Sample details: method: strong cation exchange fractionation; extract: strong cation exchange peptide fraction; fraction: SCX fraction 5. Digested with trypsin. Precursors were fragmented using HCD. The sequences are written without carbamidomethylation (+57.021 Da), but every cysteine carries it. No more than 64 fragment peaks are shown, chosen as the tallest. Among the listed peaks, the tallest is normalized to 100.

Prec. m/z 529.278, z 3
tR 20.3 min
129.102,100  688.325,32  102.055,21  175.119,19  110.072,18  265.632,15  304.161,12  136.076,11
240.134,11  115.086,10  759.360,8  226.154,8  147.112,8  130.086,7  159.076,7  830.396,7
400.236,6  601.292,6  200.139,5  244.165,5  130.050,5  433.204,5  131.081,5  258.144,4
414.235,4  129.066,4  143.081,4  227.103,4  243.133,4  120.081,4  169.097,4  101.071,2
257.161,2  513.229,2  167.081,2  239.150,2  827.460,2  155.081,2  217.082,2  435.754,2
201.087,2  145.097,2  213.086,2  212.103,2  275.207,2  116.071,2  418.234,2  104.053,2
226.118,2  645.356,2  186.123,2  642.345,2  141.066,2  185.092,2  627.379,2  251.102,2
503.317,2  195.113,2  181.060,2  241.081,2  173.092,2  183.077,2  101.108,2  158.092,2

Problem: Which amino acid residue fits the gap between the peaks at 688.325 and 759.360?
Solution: Observed difference: 71.035. Matching residue: alanine (A). Residue mass: 71.037.

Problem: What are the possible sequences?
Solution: KQKELEAASAPEER
Confidence in the match: secure, 99%
Competing matches: -

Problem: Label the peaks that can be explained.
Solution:
| m/z | ion |
|---|---|
| 101.071 | immonium Q |
| 101.108 | a1+ |
| 102.055 | immonium E |
| 120.081 | b2-H2O++ |
| 158.092 | y1-NH3+ |
| 175.119 | y1+ |
| 239.150 | b2-H2O+ |
| 240.134 | b2-NH3+ |
| 257.161 | b2+ |
| 265.632 | y4++ |
| 304.161 | y2+ |
| 414.235 | b7++ |
| 433.204 | y3+ |
| 513.229 | y4-NH3+ |
| 601.292 | y5+ |
| 627.379 | b5+ |
| 688.325 | y6+ |
| 759.360 | y7+ |
| 827.460 | b7+ |
| 830.396 | y8+ |

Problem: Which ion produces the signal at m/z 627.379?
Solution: The m/z 627.379 peak is b5+, meaning the first 5 residues (KQKEL), charge 1+.